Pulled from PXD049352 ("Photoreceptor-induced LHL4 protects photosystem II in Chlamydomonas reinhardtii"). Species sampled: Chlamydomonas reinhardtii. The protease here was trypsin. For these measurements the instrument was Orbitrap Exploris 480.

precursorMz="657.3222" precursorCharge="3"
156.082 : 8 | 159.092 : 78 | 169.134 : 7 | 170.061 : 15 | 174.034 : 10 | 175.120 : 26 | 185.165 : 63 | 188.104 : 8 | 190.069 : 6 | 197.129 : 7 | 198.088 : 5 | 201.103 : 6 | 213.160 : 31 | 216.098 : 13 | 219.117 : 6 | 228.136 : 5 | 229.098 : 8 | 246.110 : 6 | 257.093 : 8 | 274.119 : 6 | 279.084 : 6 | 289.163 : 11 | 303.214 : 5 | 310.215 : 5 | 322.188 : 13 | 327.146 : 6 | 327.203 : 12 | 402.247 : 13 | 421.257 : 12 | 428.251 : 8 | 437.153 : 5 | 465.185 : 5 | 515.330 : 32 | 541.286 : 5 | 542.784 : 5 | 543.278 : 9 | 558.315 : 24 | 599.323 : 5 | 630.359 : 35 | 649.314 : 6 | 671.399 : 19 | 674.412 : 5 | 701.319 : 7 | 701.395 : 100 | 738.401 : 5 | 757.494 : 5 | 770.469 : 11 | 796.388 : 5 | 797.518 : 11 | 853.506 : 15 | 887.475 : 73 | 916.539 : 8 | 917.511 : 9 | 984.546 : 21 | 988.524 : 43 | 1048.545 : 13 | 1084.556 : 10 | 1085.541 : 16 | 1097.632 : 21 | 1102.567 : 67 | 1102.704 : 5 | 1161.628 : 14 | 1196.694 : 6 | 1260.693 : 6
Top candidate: WSASMM[+15.9949]VLMM[+15.9949]VLHVFR [0.45]; WSASM[+15.9949]MVLMM[+15.9949]VLHVFR [0.45]
Positional isomers that this scan does not fully resolve.
Measured neutral mass: 1968.945 Da
Fragment matches for the first candidate: immonium W (159.092); y1 (175.120); y4 (558.315); y8-CH4SO (984.546); y9-CH4SO (1097.632); y5 (671.399); y7-CH4SO (853.506); y9 (1161.628); y8 (1048.545); y2 (322.188); y3 (421.257); y6 (770.469); y7 (917.511); b2 (274.119); y10-CH4SO (1196.694); y10 (1260.693); internal SAS (246.110); b3-H2O (327.146); internal SMM[+15.9949]V (465.185); internal ASMM[+15.9949] (437.153); y4-NH3 (541.286)
Probably co-isolated: VLNTWADIINR [z=2] - b2 (213.160); y2 (289.163); b3 (327.203); y3 (402.247); b4 (428.251); y4 (515.330); y5 (630.359); y6 (701.395); y7 (887.475); y8 (988.524); y9 (1102.567)